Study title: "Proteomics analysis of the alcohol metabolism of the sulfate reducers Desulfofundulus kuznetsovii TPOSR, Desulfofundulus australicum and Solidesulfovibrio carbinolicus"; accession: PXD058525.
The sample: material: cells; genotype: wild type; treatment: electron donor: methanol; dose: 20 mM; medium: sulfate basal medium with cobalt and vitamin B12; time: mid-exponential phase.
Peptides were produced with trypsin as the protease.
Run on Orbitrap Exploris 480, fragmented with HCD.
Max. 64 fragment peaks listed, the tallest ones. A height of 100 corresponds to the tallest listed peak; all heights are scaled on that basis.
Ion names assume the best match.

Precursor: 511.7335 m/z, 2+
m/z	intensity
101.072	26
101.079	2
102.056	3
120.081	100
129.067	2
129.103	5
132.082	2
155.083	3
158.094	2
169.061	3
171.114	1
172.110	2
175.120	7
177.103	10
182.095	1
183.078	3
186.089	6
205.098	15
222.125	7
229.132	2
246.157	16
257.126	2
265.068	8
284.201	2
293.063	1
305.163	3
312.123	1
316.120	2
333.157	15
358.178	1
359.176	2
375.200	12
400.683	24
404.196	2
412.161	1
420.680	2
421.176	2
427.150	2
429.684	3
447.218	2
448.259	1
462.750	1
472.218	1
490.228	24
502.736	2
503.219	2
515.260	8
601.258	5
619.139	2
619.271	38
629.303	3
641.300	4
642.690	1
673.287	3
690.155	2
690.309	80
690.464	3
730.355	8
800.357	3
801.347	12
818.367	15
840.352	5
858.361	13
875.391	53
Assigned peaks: 175.120 -> y1; 246.157 -> y2; 375.200 -> y3; 490.228 -> y4; 619.271 -> y5; 690.309 -> y6; 818.367 -> y7; 875.391 -> y8; 205.098 -> b2; 333.157 -> b3; 404.196 -> b4; 158.094 -> y1-NH3; 229.132 -> y2-NH3; 358.178 -> y3-NH3; 472.218 -> y4-H2O; 601.258 -> y5-H2O; 673.287 -> y6-NH3; 800.357 -> y7-H2O; 801.347 -> y7-NH3; 400.683 -> y7-H2O^2+; 858.361 -> y8-NH3; 429.684 -> y8-NH3^2+; 177.103 -> a2; 305.163 -> a3; 503.219 -> precursor-NH3^2+; 186.089 -> internal GQ; 257.126 -> internal GQA; 101.072 -> imm(Q); 102.056 -> imm(E); 120.081 -> imm(F)
Sequence: FGQAEDEAR - 99%
Modified residues: none | Chemical formula: C42H63N13O17 | Theoretical neutral mass: 1021.4465 Da | Precursor mass error: +5.8 ppm | Matched intensity: 84%